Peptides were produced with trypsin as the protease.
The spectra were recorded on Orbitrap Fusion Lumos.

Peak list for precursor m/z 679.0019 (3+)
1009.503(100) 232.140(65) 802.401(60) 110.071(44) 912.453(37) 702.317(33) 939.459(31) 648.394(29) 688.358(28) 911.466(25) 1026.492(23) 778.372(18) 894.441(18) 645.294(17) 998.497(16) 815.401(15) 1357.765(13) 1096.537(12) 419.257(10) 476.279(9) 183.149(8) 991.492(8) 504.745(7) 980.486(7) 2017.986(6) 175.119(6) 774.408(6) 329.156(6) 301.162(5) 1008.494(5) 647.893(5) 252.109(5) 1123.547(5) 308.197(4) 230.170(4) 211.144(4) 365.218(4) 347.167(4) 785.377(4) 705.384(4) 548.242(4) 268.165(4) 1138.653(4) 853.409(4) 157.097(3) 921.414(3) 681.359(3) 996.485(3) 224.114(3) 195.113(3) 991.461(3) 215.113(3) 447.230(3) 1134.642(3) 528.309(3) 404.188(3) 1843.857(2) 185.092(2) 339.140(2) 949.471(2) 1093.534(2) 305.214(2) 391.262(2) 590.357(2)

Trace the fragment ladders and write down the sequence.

A precursor at m/z 679.0019 with charge 3+ means a neutral mass of 2033.984 Da.

For the y series, read from the C-terminus and start from water plus a proton (19.018):
y1 175.119: +156.101 = R
y2 232.140: +57.021 = G
y3 347.167: +115.027 = a gap consistent with D
y4 404.188: +57.021 = G
y6 548.242: +144.054 = a gap (could be G + S, in either order)
y7 645.294: +97.052 = P
y8 702.317: +57.023 = G
y9 815.401: +113.084 = L/I
y10 912.453: +97.052 = P
y11 1009.503: +97.050 = P
y12 1096.537: +87.034 = S
Delta (MH+ - last y): 938.45 = an unresolved gap

b-ion ladder, read starting at the N-terminus, from a single proton (1.007):
b1 419.257: +418.250 = N with the terminal +304.21
b2 476.279: +57.022 = G
b4 688.358: +212.079 = a gap (could be D + P, in either order)
b5 802.401: +114.043 = N
b6 939.459: +137.058 = H
b7 1026.492: +87.033 = S
b8 1123.547: +97.055 = P

Result: (tmtpro)-NG{212.079}NHSPPLGP{144.054}G{115.027}GR, incomplete where a mass is shown. Mass does not tell L from I, so L stands for either.

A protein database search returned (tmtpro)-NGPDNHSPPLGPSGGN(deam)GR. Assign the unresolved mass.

The gap of 212.079 is PD, calculated 212.080.
The gap of 144.054 is SG, calculated 144.053.
The gap of 115.027 is N(deam), calculated 115.027.
Its calculated mass is 2033.984 Da, and the precursor gives 2033.984.

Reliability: confident
Matched peaks: immonium H (110.071) | int(SP-CO) (157.097) | y1 (175.119) | int(PL-CO) (183.149) | int(SP) (185.092) | int(PP) (195.113) | int(PL) (211.144) | y2-NH3 (215.113) | int(NH-CO) (224.114) | y2 (232.140) | int(NH) (252.109) | int(PLG) (268.165) | intact tag (305.214) | int(PPL) (308.197) | y3-H2O (329.156) | int(NHS) (339.140) | y3 (347.167) | int(PPLG) (365.218) | a1 (391.262) | y4 (404.188) | b1 (419.257) | b2 (476.279) | b7-H2O++ (504.745) | y6 (548.242) | y7 (645.294) | b4 (688.358) | y8 (702.317) | a5 (774.408) | b5-NH3 (785.377) | b5 (802.401) | y9 (815.401) | y10-H2O (894.441) | a6 (911.466) | y10 (912.453) | b6 (939.459) | y11-H2O (991.492) | a7 (998.497) | y11 (1009.503) | b7 (1026.492) | y12 (1096.537) | b8 (1123.547) | b17-NH3 (1843.857)